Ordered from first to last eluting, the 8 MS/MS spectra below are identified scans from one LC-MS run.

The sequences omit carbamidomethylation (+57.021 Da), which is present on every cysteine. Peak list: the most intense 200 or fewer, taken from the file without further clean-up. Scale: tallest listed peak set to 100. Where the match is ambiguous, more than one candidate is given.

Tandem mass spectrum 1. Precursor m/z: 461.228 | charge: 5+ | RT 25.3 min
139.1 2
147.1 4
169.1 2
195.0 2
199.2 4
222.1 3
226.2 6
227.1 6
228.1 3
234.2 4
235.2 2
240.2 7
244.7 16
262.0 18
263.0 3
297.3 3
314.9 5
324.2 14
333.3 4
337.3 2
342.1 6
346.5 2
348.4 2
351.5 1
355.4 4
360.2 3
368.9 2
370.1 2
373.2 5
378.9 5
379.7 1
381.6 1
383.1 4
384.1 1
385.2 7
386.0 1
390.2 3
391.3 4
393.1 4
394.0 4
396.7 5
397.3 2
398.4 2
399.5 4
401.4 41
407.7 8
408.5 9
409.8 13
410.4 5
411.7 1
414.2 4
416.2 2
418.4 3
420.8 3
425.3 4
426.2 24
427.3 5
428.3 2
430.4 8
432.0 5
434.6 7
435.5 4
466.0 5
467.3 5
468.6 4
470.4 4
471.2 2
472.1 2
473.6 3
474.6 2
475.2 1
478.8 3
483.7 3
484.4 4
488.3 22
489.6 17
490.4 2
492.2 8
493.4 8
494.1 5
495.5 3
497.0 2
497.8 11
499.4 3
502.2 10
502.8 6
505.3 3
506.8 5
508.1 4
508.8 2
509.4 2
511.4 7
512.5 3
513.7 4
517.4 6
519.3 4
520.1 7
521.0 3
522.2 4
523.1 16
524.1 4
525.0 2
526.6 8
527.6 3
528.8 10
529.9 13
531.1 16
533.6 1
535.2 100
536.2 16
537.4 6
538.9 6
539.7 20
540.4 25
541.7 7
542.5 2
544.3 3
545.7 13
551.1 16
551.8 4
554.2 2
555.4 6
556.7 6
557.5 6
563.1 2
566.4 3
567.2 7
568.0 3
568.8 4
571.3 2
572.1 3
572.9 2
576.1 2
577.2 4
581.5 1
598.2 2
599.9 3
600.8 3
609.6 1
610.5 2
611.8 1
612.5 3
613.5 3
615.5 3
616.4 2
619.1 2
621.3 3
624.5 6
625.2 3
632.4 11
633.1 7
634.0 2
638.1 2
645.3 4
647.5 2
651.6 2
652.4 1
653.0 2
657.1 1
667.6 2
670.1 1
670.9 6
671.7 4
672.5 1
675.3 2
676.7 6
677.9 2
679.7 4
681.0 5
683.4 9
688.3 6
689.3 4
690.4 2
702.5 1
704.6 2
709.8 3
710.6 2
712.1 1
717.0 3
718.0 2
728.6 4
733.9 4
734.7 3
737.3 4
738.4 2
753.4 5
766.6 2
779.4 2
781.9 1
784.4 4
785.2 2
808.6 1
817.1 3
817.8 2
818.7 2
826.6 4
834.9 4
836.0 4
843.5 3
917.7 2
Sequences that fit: {"EGKEEKPEKDAQDTTKPEDK": 0.99}
Ions assigned: y1 (147.1), y4++ (244.7), y2 (262.0), y7++ (409.8), b4-H2O (426.2), b4-H2O isotope (427.3), y4 (488.3), b9++ or y14-H2O+++ (528.8), b6-H2O (683.4)

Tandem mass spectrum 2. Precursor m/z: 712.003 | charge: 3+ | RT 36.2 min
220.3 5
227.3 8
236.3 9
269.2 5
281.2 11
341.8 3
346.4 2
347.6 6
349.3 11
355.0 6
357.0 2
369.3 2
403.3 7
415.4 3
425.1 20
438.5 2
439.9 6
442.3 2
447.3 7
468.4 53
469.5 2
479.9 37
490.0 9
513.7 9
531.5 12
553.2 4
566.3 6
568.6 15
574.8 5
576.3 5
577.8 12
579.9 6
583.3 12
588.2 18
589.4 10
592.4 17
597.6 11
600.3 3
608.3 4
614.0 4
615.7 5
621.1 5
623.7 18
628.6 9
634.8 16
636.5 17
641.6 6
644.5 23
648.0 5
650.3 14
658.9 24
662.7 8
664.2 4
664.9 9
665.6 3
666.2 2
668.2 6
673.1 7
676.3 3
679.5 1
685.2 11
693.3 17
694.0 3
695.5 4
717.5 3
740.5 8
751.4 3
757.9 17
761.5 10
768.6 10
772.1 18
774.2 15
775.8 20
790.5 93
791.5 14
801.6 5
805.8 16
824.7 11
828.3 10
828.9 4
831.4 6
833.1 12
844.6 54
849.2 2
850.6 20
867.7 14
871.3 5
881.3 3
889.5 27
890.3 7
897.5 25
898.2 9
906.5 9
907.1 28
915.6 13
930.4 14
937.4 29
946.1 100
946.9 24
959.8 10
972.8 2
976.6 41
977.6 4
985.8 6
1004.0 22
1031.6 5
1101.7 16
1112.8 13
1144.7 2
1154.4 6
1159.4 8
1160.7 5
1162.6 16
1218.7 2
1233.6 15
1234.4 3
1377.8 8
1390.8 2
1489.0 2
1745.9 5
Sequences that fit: {"KDPEDTASKGESVSDGQAGQK": 0.99}
Ions assigned: y4 (403.3), y10-H2O++ (479.9), y5 (531.5), b11++ (579.9), y6 (588.2), b12++ (623.7), b13++ (673.1), b7-NH3 (740.5), b15++ (774.2), y16++ (775.8), y8 (790.5), y8 isotope (791.5), y17++ (833.1), b8 (844.6), y9 (889.5), y9 isotope (890.3), y18++ (897.5), b19++ (930.4), y19++ (946.1), y10 (976.6), y10 isotope (977.6), y12-H2O (1144.7), y12 (1162.6), y14 (1377.8)

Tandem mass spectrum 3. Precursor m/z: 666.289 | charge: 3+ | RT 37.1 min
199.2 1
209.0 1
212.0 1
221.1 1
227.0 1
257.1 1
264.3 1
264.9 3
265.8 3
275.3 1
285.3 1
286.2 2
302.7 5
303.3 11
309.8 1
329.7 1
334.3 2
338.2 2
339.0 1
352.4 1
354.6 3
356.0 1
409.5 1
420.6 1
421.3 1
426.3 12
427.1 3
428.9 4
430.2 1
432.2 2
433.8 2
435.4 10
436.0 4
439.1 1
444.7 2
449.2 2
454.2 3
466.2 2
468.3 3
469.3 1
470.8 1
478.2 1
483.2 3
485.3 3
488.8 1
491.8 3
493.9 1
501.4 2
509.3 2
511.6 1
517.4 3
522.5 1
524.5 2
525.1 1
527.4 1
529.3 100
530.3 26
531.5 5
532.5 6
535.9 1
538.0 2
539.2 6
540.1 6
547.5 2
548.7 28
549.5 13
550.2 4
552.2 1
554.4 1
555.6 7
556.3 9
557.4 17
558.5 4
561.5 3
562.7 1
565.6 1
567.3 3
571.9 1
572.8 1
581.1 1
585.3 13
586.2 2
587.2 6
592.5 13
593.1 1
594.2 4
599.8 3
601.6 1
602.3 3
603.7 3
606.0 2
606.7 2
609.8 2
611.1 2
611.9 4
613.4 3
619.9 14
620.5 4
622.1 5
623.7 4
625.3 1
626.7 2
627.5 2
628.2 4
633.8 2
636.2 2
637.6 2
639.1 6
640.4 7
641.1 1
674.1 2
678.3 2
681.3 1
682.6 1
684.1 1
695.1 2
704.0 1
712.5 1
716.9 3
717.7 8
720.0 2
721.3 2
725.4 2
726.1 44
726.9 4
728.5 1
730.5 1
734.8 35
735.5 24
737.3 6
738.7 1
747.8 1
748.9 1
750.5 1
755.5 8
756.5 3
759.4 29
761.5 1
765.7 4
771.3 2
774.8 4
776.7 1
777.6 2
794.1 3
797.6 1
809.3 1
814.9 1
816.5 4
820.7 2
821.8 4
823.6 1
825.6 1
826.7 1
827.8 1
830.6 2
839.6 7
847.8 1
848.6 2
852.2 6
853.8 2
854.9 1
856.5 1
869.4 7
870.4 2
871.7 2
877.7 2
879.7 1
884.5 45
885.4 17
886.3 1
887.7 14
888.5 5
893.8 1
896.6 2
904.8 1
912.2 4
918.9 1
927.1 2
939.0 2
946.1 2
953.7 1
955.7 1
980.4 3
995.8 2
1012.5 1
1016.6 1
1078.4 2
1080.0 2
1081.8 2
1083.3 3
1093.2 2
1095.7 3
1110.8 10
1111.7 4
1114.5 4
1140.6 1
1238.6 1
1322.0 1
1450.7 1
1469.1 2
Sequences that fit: {"AGDSHASEEPEQTEPEQR": 0.99}
Ions assigned: y2 (303.3), b5 (468.3), b5 isotope (469.3), y4 (529.3), y4 isotope (530.3), b6 (539.2), y9-H2O++ (548.7), y9++ (557.4), b12++ (619.9), y10++ (622.1), y5-H2O (640.4), b14-H2O++ (726.1), b14++ (734.8), b8 (755.5), b8 isotope (756.5), y6 (759.4), y13++ (765.7), y15++ (877.7), b9 (884.5), b9 isotope (885.4), y7 (887.7), y7 isotope (888.5), b17++ (912.2), b11 (1110.8), b11 isotope (1111.7)

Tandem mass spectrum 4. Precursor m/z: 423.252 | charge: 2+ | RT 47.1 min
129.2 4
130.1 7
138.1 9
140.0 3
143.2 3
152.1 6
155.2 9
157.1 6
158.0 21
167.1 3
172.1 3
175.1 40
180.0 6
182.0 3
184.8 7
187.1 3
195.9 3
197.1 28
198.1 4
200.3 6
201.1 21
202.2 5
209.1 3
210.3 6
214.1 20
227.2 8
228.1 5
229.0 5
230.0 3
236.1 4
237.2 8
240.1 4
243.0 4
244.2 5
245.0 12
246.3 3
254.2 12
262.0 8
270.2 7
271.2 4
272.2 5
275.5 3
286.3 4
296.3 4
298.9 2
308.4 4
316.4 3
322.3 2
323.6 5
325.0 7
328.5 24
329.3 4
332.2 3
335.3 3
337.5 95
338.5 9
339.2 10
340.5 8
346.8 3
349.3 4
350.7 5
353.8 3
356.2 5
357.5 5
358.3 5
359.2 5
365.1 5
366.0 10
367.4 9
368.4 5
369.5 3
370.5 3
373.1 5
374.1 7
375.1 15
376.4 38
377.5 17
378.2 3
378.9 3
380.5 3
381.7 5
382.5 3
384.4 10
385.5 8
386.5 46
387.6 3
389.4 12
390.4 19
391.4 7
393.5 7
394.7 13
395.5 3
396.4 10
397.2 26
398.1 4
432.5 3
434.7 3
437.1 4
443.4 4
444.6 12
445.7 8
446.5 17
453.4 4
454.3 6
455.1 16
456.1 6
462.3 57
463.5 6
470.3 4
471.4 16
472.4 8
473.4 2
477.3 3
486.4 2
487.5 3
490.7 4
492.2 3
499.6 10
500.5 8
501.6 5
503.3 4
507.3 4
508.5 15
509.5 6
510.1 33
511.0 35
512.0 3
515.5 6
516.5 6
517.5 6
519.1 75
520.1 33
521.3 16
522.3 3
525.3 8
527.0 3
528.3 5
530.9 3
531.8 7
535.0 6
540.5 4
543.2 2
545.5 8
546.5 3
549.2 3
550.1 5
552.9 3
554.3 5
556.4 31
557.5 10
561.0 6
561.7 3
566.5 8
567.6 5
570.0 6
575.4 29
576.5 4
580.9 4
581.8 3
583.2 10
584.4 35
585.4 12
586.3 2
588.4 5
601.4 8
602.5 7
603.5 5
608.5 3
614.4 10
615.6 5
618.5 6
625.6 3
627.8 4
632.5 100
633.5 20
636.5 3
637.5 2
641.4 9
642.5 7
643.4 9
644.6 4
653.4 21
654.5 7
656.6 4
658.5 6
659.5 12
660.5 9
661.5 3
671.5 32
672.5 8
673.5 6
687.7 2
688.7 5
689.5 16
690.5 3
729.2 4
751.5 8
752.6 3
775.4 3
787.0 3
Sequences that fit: {"GRGLSLSR": 0.99}
Ions assigned: y1 (175.1), b2-NH3 (197.1), b2 (214.1), b3-NH3 (254.2), y3 (375.1), b4 (384.4), y4 (462.3), b5 (471.4), y5 (575.4), y5 isotope (576.5), b6 (584.4), b6 isotope (585.4), y6-H2O (614.4), y6-H2O isotope (615.6), y6 (632.5), y6 isotope (633.5), b7-H2O (653.4), b7 (671.5), b7 isotope (672.5)

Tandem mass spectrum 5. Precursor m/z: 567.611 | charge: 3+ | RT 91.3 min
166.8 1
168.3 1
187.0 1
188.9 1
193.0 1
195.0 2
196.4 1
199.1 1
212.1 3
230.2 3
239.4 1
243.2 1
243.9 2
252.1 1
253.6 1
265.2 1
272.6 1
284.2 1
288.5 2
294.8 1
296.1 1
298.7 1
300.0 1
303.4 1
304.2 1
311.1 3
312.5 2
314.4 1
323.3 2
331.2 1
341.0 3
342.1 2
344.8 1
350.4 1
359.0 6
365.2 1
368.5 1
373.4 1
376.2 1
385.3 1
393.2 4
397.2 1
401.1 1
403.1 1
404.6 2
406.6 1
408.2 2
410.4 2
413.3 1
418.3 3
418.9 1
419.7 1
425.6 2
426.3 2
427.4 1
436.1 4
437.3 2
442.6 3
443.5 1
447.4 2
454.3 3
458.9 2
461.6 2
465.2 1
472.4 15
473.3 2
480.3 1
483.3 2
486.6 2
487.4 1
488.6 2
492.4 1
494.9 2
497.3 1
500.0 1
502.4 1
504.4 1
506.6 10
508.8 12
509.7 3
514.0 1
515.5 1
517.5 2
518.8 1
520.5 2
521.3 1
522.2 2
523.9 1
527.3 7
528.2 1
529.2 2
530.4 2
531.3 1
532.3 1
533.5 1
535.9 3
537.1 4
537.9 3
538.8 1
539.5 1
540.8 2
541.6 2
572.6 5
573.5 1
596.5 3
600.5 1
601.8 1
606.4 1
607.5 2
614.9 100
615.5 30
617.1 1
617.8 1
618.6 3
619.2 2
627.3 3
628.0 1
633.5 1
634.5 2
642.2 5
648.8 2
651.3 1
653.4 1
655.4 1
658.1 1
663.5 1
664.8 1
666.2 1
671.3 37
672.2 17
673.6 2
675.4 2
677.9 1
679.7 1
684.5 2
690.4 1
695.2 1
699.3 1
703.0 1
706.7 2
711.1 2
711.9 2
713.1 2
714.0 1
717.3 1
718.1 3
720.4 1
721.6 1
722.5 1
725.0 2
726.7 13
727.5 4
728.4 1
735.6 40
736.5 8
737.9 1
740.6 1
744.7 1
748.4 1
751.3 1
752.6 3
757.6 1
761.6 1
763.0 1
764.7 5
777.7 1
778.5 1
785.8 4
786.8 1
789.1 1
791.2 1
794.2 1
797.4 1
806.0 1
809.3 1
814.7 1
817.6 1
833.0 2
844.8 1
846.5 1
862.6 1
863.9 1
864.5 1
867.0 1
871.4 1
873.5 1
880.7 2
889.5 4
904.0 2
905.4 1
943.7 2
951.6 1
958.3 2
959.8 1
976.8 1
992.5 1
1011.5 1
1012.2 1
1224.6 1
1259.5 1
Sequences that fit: {"DGGELPDPDRMVVSGR picked at isotope +1": 0.90, "DCSDPNPMVRGLALR": 0.05}
Ions assigned, assuming the first: b3-H2O (212.1), b3 (230.2), b4 (359.0), y4 (418.3), b5-H2O (454.3), b5 (472.4), b5 isotope (473.3), y9++ (508.8), y11++ (614.9), y12++ (671.3), y14++ (764.7)

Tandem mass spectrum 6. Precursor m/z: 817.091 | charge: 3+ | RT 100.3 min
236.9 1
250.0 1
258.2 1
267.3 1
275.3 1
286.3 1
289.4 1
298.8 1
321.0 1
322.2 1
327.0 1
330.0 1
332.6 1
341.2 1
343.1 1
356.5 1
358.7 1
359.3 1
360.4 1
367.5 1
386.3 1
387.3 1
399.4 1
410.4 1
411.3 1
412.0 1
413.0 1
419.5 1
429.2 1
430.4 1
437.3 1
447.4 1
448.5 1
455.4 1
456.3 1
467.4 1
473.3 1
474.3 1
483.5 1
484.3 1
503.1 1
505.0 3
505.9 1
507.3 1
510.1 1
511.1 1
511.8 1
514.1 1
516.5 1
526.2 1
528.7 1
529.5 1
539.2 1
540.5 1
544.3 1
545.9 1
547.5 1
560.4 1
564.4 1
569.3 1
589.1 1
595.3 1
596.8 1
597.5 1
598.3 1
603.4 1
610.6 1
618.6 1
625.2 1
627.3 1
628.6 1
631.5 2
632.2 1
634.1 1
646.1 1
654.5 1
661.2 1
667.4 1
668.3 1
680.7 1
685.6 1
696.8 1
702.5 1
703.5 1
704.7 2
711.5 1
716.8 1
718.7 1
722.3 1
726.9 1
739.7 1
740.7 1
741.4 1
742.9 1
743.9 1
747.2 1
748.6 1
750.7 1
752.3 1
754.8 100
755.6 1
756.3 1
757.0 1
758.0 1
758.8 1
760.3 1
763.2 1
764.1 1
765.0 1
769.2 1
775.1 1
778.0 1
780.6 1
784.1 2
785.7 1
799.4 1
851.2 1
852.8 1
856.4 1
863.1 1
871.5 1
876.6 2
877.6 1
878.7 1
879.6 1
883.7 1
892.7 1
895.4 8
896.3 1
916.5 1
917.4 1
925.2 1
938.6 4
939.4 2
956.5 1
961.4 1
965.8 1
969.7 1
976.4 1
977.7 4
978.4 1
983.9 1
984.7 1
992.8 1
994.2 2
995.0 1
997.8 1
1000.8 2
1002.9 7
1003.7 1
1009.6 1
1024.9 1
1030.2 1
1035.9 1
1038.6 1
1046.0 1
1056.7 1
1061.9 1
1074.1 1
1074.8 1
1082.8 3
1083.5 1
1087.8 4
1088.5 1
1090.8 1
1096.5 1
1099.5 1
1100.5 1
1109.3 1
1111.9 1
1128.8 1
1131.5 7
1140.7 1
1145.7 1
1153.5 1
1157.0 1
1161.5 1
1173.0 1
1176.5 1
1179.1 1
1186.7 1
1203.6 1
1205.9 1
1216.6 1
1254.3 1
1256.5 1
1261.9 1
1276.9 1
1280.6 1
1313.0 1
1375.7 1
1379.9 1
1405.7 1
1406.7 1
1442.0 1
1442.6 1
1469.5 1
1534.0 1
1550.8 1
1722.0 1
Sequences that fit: {"TSPCQSPTISEGPVPSLPVRPSR": 0.90}
Ions assigned: y9++ (505.0), y21+++ (754.8), y17++ (895.4), y18++ (938.6), y19++ (1002.9), y20++ (1082.8), y21++ (1131.5)

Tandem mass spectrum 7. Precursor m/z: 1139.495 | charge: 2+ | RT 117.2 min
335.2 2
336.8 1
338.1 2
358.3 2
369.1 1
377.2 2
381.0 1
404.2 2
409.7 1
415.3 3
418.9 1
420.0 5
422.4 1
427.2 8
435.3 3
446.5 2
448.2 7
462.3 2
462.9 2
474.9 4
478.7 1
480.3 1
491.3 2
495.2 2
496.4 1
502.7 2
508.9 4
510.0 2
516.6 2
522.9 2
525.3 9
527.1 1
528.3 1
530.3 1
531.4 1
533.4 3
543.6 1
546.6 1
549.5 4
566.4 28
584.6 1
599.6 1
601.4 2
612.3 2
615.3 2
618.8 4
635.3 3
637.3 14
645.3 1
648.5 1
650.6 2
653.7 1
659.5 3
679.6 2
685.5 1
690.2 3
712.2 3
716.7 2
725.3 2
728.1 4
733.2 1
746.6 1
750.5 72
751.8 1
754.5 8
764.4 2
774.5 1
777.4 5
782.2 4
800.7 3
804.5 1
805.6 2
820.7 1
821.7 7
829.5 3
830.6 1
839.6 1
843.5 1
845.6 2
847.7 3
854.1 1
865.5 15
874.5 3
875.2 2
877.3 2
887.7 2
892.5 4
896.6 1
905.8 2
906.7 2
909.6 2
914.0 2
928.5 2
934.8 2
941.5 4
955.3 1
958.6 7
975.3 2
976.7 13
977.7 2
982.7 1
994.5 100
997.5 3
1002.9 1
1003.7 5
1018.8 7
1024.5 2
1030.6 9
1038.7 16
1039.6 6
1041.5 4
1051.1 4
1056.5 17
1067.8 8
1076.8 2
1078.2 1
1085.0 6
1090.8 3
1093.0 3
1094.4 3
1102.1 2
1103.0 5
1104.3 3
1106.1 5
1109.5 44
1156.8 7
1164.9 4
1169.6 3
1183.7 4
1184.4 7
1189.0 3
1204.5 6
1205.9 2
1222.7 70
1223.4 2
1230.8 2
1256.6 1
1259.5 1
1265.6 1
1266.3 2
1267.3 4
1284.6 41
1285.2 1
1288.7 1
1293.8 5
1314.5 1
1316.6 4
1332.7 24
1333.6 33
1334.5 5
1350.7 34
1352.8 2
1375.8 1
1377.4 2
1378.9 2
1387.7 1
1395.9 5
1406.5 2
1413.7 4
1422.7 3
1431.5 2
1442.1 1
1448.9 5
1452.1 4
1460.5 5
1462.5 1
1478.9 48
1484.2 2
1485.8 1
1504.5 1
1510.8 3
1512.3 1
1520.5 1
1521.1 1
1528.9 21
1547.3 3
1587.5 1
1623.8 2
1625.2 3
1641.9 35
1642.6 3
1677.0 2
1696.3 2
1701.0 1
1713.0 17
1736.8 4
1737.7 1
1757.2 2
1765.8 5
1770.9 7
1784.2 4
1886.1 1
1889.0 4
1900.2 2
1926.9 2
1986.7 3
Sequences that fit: {"GSFSEEYKQLDEDLAACCR": 0.99}
Ions assigned: y3 (495.2), y3 isotope (496.4), y4 (566.4), y5 or b6 (637.3), y6 (750.5), y7 (865.5), y8-H2O (976.7), y8-H2O isotope (977.7), y8 (994.5), b9-H2O (1038.7), b9 (1056.5), y9 (1109.5), b10 (1169.6), y10 (1222.7), b11 (1284.6), y11-H2O (1332.7), y11-NH3 (1333.6), y11-NH3 isotope (1334.5), y11 (1350.7), b12 (1413.7), y12 (1478.9), b13-H2O (1510.8), b13 (1528.9), y13 (1641.9), b15 (1713.0), b16-H2O (1765.8), y14 (1770.9)

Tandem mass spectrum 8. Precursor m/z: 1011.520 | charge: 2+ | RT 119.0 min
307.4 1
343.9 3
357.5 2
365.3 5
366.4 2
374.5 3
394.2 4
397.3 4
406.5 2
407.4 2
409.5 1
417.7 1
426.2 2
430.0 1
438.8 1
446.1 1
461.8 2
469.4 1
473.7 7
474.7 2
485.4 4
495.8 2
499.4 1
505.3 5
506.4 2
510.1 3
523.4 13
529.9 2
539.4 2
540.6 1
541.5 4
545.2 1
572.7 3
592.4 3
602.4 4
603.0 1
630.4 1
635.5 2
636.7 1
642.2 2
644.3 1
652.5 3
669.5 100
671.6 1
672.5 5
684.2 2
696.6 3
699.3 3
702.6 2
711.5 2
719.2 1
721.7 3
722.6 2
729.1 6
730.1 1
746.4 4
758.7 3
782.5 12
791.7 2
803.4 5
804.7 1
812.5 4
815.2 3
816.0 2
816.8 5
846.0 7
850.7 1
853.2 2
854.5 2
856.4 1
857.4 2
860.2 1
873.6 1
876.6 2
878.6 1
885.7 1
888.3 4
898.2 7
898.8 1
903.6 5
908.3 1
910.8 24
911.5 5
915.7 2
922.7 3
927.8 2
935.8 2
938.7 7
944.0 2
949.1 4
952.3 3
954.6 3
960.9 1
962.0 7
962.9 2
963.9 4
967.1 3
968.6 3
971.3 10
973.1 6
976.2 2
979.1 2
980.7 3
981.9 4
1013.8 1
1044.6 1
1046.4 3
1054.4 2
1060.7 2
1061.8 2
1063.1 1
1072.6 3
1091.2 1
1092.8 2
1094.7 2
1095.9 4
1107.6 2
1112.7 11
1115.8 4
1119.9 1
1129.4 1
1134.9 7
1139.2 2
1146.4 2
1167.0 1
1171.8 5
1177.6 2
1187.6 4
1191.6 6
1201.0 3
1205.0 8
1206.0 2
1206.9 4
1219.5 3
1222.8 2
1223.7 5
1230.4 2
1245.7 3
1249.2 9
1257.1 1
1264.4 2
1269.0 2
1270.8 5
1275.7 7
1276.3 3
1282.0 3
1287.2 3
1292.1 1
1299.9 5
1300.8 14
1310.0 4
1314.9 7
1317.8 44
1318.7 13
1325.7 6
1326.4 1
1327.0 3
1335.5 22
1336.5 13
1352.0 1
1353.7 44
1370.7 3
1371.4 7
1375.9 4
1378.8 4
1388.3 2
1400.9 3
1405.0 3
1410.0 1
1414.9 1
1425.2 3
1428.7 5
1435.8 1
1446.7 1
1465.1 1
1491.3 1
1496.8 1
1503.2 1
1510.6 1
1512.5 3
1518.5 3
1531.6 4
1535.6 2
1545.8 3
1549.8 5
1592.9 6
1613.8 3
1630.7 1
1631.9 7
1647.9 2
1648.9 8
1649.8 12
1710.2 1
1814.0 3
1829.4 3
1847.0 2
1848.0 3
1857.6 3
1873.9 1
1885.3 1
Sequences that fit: {"TTGLGTSEYNSEIPVVNLK": 0.90}
Ions assigned: y3 (374.5), y6-NH3 (652.5), y6 (669.5), y7 (782.5), y17++ (910.8), y8 (911.5), y9-H2O (980.7), y10 (1112.7), y11 (1275.7), b13-H2O (1335.5), b13-H2O isotope (1336.5), b13 (1353.7), b15 (1549.8), y14 (1592.9), b16 (1648.9), y15 (1649.8)

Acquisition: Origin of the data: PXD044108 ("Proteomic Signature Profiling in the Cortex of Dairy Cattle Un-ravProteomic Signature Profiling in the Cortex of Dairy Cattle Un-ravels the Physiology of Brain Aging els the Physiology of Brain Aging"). Sample organism: Bos taurus. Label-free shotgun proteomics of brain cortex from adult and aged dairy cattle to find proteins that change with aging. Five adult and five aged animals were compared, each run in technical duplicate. The sample was digested using trypsin. Fragmentation by CID; spectra measured on LTQ Orbitrap. Fragments were measured at unit resolution, so match them within 0.5 m/z.